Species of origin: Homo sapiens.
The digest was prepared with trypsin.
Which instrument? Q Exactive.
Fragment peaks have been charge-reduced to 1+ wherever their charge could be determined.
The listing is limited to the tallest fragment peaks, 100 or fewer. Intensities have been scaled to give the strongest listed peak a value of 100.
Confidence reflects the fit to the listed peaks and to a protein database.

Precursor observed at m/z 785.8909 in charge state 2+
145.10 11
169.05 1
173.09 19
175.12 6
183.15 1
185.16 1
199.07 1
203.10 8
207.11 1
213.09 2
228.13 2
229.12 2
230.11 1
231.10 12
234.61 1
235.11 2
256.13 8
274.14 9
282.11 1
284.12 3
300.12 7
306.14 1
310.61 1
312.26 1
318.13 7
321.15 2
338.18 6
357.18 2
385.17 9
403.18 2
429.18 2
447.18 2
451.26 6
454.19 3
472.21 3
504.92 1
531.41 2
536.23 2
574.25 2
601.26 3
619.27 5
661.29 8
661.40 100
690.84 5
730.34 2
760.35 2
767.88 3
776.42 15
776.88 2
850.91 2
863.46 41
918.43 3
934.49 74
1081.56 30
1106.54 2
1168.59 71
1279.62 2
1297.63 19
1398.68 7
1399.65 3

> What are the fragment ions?
175.12: y1 +R, 338.18: y2 +Y, 451.26: y3 +L, 661.40: y5 +PI, 776.42: y6 +D, 863.46: y7 +S, 934.49: y8 +A, 1081.56: y9 +F, 1168.59: y10 +S, 1297.63: y11 +E, 1398.68: y12 +T, 173.09: b2 +TA, 274.14: b3 +T, 403.18: b4 +E, 321.15: y2-NH3, 1279.62: y11-H2O, 690.84: y12-H2O^2, 256.13: b3-H2O, 385.17: b4-H2O, 472.21: b5-H2O, 619.27: b6-H2O, 145.10: a2, 776.88: parent-H2O^2, 203.10: internal-TE-CO, 207.11: internal-SF-CO, 213.09: internal-DP, 231.10: internal-TE, 235.11: internal-SF, 282.11: internal-SDP-H2O, 300.12: internal-SDP, 306.14: internal-SFA, 318.13: internal-TES

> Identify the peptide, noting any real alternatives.
TATESFASDPILYR
ID confidence: very high

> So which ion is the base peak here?
At m/z 661.40: y5, corresponding to the last 5 residues (PILYR), charge 1+.